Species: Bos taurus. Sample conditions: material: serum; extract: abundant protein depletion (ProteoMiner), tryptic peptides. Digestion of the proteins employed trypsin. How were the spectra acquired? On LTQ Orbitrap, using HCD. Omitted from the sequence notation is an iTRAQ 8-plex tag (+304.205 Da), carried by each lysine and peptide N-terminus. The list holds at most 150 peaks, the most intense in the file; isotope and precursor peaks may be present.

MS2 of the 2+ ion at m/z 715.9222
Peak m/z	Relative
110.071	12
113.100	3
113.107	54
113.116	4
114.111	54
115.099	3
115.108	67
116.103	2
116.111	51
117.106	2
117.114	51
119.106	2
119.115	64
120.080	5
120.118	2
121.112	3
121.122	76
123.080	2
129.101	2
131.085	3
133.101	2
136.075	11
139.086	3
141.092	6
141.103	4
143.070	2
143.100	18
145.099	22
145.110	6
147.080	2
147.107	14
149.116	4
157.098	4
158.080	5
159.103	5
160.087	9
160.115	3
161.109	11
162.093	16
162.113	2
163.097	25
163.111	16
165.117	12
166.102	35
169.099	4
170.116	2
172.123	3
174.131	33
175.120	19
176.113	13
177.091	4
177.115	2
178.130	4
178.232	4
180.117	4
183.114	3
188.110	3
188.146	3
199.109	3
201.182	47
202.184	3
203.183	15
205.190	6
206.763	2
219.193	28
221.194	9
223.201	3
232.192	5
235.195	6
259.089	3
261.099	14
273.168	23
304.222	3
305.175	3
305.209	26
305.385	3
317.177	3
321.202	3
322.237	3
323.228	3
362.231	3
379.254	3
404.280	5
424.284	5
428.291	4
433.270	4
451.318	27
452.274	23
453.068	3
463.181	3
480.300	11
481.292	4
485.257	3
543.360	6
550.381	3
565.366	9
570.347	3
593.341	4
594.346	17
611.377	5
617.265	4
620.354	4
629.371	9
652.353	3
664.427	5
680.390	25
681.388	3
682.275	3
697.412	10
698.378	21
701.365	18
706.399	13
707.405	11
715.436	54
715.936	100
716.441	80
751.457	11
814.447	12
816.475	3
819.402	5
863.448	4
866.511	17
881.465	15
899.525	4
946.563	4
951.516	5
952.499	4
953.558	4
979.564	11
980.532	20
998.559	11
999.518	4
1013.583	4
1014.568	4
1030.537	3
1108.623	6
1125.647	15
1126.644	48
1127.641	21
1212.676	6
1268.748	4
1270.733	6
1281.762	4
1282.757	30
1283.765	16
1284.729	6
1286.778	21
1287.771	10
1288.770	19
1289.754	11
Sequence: FLDSNVK - near certain
PTMs: only the fixed ones | Error: -6.4 ppm | Bond coverage: 6 of 6 | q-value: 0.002 | Protein: Apolipoprotein B (APOB, E1BNR0) | Location: 1427-1433 | Observed mass: 1429.830 Da
Ion assignments: {"113.107": "tag reporter", "113.116": "tag reporter", "114.111": "tag reporter", "115.108": "tag reporter", "116.103": "tag reporter", "116.111": "tag reporter", "117.106": "tag reporter", "117.114": "tag reporter", "119.106": "tag reporter", "119.115": "tag reporter", "120.118": "tag reporter", "121.112": "tag reporter", "121.122": "tag reporter", "305.209": "whole tag", "424.284": "a1", "451.318": "y1", "452.274": "b1", "550.381": "y2", "565.366": "b2", "664.427": "y3", "680.390": "b3", "681.388": "b3 13C", "751.457": "y4", "863.448": "b5-H2O", "881.465": "b5", "979.564": "y6", "980.532": "b6"}